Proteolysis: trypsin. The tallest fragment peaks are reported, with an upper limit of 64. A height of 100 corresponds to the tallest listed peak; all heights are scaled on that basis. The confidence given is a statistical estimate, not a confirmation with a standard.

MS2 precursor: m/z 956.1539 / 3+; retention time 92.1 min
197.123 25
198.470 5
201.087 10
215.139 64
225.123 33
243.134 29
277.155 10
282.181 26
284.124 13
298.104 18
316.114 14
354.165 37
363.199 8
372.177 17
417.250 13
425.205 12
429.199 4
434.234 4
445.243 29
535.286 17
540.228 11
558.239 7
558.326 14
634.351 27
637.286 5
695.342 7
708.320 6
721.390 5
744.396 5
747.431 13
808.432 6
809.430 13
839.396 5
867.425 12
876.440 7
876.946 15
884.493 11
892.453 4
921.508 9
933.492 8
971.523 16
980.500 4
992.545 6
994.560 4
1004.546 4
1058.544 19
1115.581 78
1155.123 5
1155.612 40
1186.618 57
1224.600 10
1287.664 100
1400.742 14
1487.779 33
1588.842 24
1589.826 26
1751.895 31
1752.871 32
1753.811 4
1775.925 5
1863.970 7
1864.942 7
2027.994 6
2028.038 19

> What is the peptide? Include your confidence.
ELEADPALYIYTSLTAGSSHIVTATSR
Certainty: confident

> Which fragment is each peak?
int EA at 201.09; a2+ at 215.14; b2-H2O+ at 225.12; b2+ at 243.13; int LY at 277.16; int PAL at 282.18; int ADP at 284.12; int EAD-H2O at 298.10; int EAD at 316.11; b3-H2O+ at 354.17; y3+ at 363.20; b3+ at 372.18; b4-H2O+ at 425.21; int LEAD at 429.20; y4+ at 434.23; int PALY at 445.24; y5+ at 535.29; b5-H2O+ at 540.23; b5+ at 558.24; int PALYI at 558.33; y6+ at 634.35; b6-H2O+ at 637.29; b7-H2O+ at 708.32; int PALYIY at 721.39; y15++ at 744.40; y7+ at 747.43; y17++ at 876.44; y8+ at 884.49; y9+ at 971.52; y10+ at 1058.54; y22++ at 1155.12; y12+ at 1186.62; y13+ at 1287.66; y14+ at 1400.74; y15+ at 1487.78; y16+ at 1588.84; b16+ at 1751.90; y19+ at 2028.04